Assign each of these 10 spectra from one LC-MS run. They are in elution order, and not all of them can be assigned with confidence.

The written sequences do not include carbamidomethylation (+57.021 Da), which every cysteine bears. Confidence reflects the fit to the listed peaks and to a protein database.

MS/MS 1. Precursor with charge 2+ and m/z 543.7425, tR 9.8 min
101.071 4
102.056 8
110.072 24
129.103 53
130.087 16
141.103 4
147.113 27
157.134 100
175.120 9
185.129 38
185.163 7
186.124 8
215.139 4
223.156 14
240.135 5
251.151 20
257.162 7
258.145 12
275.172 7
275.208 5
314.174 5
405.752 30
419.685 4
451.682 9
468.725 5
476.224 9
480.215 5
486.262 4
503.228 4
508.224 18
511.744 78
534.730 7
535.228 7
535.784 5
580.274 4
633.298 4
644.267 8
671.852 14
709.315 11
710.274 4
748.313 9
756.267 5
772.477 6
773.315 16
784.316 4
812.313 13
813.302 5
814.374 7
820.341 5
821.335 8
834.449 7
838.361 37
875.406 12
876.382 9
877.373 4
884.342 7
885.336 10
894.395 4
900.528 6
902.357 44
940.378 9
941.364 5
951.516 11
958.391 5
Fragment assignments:
101.071: imm. Q
102.056: imm. E
129.103: y1-H2O
130.087: y1-NH3
147.113: y1
157.134: a2
185.129: b2
257.162: y2-H2O
258.145: y2-NH3
275.172: y2
314.174: b3
419.685: y7-CH4SO++
451.682: y7++
476.224: y8-CH4SO++
508.224: y8++
511.744: p-CH4SO++
535.228: p-NH3++
580.274: y5-CH4SO
644.267: y5
709.315: y6-CH4SO
748.313: b7-CH4SO
773.315: y6
784.316: a7
812.313: b7
838.361: y7-CH4SO
884.342: y7-H2O
885.336: y7-NH3
902.357: y7
940.378: b8
Candidate: ALEEAM(ox)EQK with a sodium ion in place of a proton (+21.982 Da) (unlocalised)
Chance of being right: 90%
Protein match: Myosin-9 (Myh9, Q8VDD5) | Species: Mus musculus

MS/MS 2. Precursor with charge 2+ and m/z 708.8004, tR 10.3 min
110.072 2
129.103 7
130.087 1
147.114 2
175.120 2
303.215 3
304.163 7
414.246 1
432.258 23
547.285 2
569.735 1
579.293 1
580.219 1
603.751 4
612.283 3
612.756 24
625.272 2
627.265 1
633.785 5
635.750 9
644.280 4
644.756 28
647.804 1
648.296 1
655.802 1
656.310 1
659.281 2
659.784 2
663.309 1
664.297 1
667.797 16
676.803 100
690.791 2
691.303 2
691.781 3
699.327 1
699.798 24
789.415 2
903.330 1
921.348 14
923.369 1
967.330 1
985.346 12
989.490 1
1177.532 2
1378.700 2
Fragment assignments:
129.103: y1-H2O
130.087: y1-NH3
147.114: y1
303.215: y2
414.246: y3-H2O
432.258: y3
547.285: y4
635.750: b10++
676.803: p-CH4SO++
699.798: p-H2O++
789.415: y6
921.348: b8-CH4SO
967.330: b8-H2O
985.346: b8
989.490: y8
Candidate: EM(ox)EAELEDERK, carrying a sodium ion in place of a proton (+21.982 Da) at an undetermined site
Chance of being right: 90%
Protein match: Myosin-9 (Myh9, Q8VDD5) | Species: Mus musculus

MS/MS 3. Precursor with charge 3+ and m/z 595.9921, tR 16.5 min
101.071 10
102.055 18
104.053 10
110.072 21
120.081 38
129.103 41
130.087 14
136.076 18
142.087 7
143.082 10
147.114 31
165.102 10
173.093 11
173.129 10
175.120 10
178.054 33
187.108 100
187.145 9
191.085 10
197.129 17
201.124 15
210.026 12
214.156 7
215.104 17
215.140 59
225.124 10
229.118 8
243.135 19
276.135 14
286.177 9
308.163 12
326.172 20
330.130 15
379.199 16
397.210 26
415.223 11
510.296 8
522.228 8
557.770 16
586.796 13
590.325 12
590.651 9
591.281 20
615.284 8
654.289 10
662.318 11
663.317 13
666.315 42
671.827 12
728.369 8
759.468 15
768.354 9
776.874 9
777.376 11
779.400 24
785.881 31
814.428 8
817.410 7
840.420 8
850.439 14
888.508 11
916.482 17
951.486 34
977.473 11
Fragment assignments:
101.071: a1
102.055: imm. E
129.103: y1-H2O
130.087: y1-NH3
147.114: y1
590.325: p-NH3+++
759.468: y6
768.354: b7-NH3
888.508: y7
Candidate: QKQ(deam)QEAALELEELKK
Chance of being right: 20%
Other possibilities: QKQQ(deam)EAALELEELKK (prob. 20%); Q(deam)KQQEAALELEELKK (prob. 10%)

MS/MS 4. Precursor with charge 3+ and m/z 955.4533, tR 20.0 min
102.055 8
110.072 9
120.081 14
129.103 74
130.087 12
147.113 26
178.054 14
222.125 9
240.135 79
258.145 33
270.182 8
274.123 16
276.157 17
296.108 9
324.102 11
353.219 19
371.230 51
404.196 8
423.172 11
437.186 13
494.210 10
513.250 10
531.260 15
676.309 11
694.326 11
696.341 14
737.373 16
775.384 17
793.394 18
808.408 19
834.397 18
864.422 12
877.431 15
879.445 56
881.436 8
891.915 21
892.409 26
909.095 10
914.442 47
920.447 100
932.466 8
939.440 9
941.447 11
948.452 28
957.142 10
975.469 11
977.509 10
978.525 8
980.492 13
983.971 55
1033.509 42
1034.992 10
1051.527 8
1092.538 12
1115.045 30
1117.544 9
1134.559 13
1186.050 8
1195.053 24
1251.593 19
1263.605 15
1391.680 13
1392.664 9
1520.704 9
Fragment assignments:
102.055: a1
120.081: imm. F
240.135: b2-H2O
258.145: b2
353.219: b3-H2O
371.230: b3
423.172: CYV internal
437.186: LCY internal
494.210: CYVA internal
513.250: b4-H2O
531.260: b4
676.309: b5-H2O
694.326: b5
775.384: b6-H2O
793.394: b6
864.422: b7
975.469: y10-NH3
977.509: b8
1092.538: b9
Candidate: EKLCYVALDFEQ(deam)EM(ox)VTAAASSSLER
Chance of being right: 55%
Other possibilities: EKLCYVALDFEQEM(ox)VTAAASSSLER isolated at M+1 (prob. 25%)
Protein match: Beta-actin-like protein 2 (Actbl2, Q8BFZ3) | Species: Mus musculus

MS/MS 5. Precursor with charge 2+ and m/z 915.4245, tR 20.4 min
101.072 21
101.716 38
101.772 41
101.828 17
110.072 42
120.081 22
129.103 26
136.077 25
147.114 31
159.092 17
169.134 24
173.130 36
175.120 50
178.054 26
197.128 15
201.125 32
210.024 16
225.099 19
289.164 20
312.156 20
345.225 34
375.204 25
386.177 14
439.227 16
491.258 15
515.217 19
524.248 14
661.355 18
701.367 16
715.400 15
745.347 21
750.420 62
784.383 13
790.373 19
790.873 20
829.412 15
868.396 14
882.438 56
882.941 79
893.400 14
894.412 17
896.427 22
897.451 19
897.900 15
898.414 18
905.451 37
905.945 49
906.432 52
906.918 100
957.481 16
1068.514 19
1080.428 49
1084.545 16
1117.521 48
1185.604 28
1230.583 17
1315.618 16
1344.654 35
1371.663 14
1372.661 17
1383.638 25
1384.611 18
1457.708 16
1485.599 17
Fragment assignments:
136.077: imm. Y
175.120: y1
345.225: y3
386.177: b3
515.217: b4
750.420: y6
906.918: p-NH3++
1080.428: b9
1315.618: y11
1485.599: b12
Candidate: NRDQ(deam)GTYEDYLEGLR
Chance of being right: 20%
Other possibilities: N(deam)RDQGTYEDYLEGLR (prob. 15%)

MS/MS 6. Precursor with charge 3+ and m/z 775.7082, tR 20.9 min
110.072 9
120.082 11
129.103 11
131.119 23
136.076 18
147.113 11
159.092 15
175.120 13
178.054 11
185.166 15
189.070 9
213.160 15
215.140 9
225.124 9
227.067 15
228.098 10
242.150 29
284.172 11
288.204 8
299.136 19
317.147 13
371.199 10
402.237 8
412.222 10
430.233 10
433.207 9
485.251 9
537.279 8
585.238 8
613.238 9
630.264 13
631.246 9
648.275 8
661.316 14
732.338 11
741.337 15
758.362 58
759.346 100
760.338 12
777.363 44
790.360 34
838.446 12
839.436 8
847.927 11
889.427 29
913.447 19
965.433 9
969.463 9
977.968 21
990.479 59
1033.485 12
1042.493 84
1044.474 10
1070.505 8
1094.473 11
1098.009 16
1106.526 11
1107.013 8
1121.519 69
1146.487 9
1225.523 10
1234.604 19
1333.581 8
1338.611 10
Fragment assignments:
120.082: imm. F
175.120: y1
225.124: b2-NH3
242.150: b2
371.199: b3
430.233: STLQ internal
537.279: y4
838.446: y7
847.927: y14++
913.447: y15++
969.463: y16-NH3++
977.968: y16++
1033.485: y17-H2O++
1042.493: y17++
1098.009: y18-NH3++
1106.526: y18++
Candidate: LQEEMLQ(deam)REEAESTLQSFR
Chance of being right: 75%

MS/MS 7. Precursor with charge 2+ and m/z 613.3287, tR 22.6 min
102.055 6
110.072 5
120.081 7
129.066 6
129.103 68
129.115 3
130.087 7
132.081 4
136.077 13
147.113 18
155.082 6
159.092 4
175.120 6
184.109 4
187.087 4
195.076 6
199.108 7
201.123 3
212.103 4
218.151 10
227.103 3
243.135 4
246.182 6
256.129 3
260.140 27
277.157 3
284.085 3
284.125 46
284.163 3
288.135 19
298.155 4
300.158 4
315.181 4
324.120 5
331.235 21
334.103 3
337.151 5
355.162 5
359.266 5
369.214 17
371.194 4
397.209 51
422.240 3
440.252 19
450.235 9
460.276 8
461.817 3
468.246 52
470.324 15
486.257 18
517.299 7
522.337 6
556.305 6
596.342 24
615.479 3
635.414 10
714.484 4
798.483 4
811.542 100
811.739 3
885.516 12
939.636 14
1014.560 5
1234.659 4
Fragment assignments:
129.103: y1-H2O
130.087: y1-NH3
136.077: imm. Y
147.113: y1
184.109: a2
195.076: b2-NH3
212.103: b2
246.182: y2
324.120: b3-NH3
359.266: y3
522.337: y4
556.305: y9++
635.414: y5
798.483: y6
885.516: y7
1014.560: y8
Candidate: NPQ(deam)SYLYLVK
Chance of being right: 90%
PTMs: deamidation on Q3 | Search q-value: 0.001 | Protein match: Unconventional myosin-Ic (Myo1c, Q9WTI7) | Species: Mus musculus | Residues whose order the peaks leave open: none

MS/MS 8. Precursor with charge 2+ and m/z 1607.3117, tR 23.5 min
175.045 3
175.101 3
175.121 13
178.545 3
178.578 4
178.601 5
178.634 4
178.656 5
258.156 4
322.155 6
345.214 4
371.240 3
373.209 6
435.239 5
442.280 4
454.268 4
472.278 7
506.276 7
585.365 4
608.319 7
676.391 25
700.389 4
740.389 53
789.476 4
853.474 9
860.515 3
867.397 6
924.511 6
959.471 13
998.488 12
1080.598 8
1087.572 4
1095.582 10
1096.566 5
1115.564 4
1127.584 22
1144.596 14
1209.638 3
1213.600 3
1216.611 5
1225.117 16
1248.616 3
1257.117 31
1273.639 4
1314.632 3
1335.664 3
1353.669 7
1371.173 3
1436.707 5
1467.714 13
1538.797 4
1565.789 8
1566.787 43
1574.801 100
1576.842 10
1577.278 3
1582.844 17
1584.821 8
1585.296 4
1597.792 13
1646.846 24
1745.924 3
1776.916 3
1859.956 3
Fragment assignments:
175.121: y1
258.156: y2-CH4SO
322.155: y2
345.214: a4
371.240: y3-CH4SO
373.209: b4
435.239: y3
442.280: y4-CH4SO
454.268: b5-H2O
472.278: b5
506.276: y4
585.365: b6
676.391: y6-CH4SO
700.389: b7
740.389: y6
789.476: y7-CH4SO
853.474: y7
860.515: y8-CH4SO
924.511: y8
959.471: b10
998.488: b11-H2O
1080.598: y10-CH4SO
1087.572: y9
1095.582: y20-CH4SO++
1115.564: b12
1127.584: y20++
1144.596: y10
1209.638: y11-CH4SO
1213.600: y22++
1216.611: b13
1225.117: y23-CH4SO++
1248.616: y23-NH3++
1257.117: y23++
1273.639: y11
1314.632: y24++
1335.664: b14-H2O
1353.669: b14
1371.173: y25++
1436.707: y12
1467.714: b15
1566.787: b16
1582.844: y14-CH4SO
1597.792: p-H2O++
1646.846: y14
1745.924: y15
1776.916: b18
1859.956: y16
Candidate: TTGIVLDSGDGVTHNVPIYEGYALPHAIM(ox)R isolated at M+1
Chance of being right: 99%
PTMs: oxidation on M29 | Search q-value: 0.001 | Residues whose order the peaks leave open: T1-I4, G9-D10, G11-V12, P17-I18, P25-H26

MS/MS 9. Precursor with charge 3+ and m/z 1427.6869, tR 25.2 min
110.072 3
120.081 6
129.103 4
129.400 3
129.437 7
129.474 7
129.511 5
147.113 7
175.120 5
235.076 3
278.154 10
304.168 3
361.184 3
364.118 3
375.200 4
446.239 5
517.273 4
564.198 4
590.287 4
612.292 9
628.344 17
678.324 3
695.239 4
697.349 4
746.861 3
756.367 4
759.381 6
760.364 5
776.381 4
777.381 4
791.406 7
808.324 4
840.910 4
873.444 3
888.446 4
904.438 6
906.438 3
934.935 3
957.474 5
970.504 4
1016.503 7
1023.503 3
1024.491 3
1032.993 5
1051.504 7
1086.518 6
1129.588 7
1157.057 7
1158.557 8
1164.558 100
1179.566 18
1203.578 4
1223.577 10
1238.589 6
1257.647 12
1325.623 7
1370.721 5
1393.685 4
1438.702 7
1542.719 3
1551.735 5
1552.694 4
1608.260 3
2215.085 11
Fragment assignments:
110.072: imm. H
120.081: imm. F
175.120: y1
590.287: b9++
746.861: b12-H2O++
840.910: b14++
904.438: b7
906.438: b15++
1051.504: b8
1179.566: b9
1203.578: b21++
Candidate: FRCPETLFQPSFIGMESAGIHETTYNSIM(ox)KCDIDIR isolated at M+1
Chance of being right: 40%
Other possibilities: FRCPETLFQPSFIGMESAGIHETTYN(deam)SIM(ox)KCDIDIR (prob. 20%)

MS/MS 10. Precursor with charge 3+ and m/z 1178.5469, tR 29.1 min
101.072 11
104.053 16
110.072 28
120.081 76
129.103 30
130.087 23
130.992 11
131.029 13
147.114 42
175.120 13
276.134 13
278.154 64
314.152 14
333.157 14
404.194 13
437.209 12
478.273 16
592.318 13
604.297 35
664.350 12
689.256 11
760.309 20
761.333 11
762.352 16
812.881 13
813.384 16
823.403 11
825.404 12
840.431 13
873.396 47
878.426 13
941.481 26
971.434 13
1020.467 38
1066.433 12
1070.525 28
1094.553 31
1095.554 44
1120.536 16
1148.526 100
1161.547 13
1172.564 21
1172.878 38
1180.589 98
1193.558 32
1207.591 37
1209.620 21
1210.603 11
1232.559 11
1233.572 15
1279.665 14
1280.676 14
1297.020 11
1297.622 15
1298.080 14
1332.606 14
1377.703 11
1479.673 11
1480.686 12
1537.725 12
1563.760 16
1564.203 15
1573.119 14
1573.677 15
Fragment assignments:
104.053: imm. M
110.072: imm. H
120.081: imm. F
129.103: y1-H2O
130.087: y1-NH3
147.114: y1
278.154: y2
437.209: b7-NH3++
478.273: y4
592.318: y5
604.297: y10++
760.309: b6-NH3
812.881: y14++
813.384: y14++ 13C
823.403: y7-NH3
825.404: b14++
840.431: y7
873.396: b7-NH3
941.481: y8
971.434: y17++
1020.467: b8-NH3
1070.525: y9
1120.536: a9
1148.526: b9
1172.878: p-NH3+++
1193.558: y21++
1207.591: y10
1232.559: b21++
1332.606: b11
1377.703: y12
1479.673: b12
1480.686: b12 13C
1537.725: y13
Candidate: FRCP(ox)EALFQ(-nh3)PSFLGMESCGIHETTFNSIMK
Chance of being right: 40%

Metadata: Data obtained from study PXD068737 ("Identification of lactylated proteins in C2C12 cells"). Source species: Mus musculus. Experimental condition: strain: C2C12; material: cells; treatment: lactate; dose: 50 mM; extract: anti-lactyl-lysine immunoprecipitation. Protein cleavage by trypsin. MS/MS on Orbitrap Exploris 480, fragmentation by HCD.